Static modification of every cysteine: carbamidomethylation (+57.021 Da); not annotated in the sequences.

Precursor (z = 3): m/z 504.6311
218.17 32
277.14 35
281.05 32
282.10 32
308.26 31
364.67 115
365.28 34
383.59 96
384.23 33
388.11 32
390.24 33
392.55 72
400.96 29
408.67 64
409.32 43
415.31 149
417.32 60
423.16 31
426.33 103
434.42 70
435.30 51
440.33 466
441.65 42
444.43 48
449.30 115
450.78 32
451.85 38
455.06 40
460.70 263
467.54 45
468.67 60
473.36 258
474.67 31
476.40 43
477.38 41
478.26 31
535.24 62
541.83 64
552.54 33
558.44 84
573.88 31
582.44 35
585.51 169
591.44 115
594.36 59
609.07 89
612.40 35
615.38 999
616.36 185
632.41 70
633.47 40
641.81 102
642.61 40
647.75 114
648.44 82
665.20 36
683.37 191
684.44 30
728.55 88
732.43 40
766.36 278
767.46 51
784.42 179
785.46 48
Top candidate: NPISSLATIGNLIAK
Confidence: very high
Mods: none
Elemental formula: C67H118N18O21
Precursor error: -0.3 ppm
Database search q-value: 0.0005
Source protein: Phosphopentomutase (DeoB, Q601I1)
Position in protein: 411-425
Measured neutral mass: 1510.871 Da
Peak assignments: y2 218.17, y7²⁺ 364.67, y8²⁺ 415.31, y4-H2O 426.33, b9-H2O²⁺ 440.33, b9²⁺ 449.30, y9²⁺ 450.78, y5 558.44, y12-H2O²⁺ 585.51, b12²⁺ 591.44, b6 612.40, y6 615.38, y6 13C 616.36, b13²⁺ 647.75, b7 or b14²⁺ 683.37, y7 728.55, b8-H2O 766.36, b8-H2O 13C 767.46, b8 784.42, b8 13C 785.46

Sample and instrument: Organisms in this study: Mesomycoplasma hyopneumoniae 232 and Mycoplasma feriruminatoris. Experimental condition: strain: 232; material: cells; medium: Hayflick medium without glucose with 0.5% sodium pyruvate; time: 48 h growth. The digesting enzyme was trypsin. Data were collected with CID fragmentation on LTQ Orbitrap Velos. Low-resolution MS/MS; allow 0.5 m/z on fragment masses.